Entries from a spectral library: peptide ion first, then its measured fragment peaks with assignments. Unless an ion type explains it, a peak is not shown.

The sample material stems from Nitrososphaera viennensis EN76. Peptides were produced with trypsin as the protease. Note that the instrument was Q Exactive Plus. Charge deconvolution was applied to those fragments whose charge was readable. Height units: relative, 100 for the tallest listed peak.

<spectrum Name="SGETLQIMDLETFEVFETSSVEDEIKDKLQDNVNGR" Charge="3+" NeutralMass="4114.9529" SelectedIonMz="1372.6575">
<mz>288.118 343.197 346.182 357.140 375.150 460.241 470.225 488.234 559.294 598.282 616.293 674.319 711.369 712.351 729.380 802.384 842.404 860.421 915.463 975.445 1043.556 1074.029 1138.554 1158.582 1286.676 1528.809 1571.275 1685.797 1772.895 2045.987 2147.038 2423.173 2522.233 2651.285 2899.398 3028.433 3123.499 3141.519 3238.541 3256.546 3370.537 3387.581 3500.667 3611.705 3628.728</mz>
<abundance>3 4 4 14 15 6 21 15 29 17 21 3 7 2 18 7 2 3 5 5 11 3 4 9 6 8 3 6 3 5 3 18 9 14 26 27 3 20 4 44 9 100 61 29 25</abundance>
<label>"int GET" "int TLQ" "y3" "b4-H2O" "b4" "a5" "b5-H2O" "b5" "y5" "b6-H2O" "b6" "y6" "b7-H2O" "b7-NH3" "b7" "y7" "b8-H2O" "b8" "y8" "b9" "y9" "y19²⁺" "y20²⁺" "y10" "y11" "y13" "y27²⁺" "y29-NH3²⁺" "y15" "y18" "y19" "y21" "y22" "y23" "y25" "y26" "y27-H2O" "y27" "y28-H2O" "y28" "y29-NH3" "y29" "y30" "y31-NH3" "y31"</label>
</spectrum>
ID confidence: very high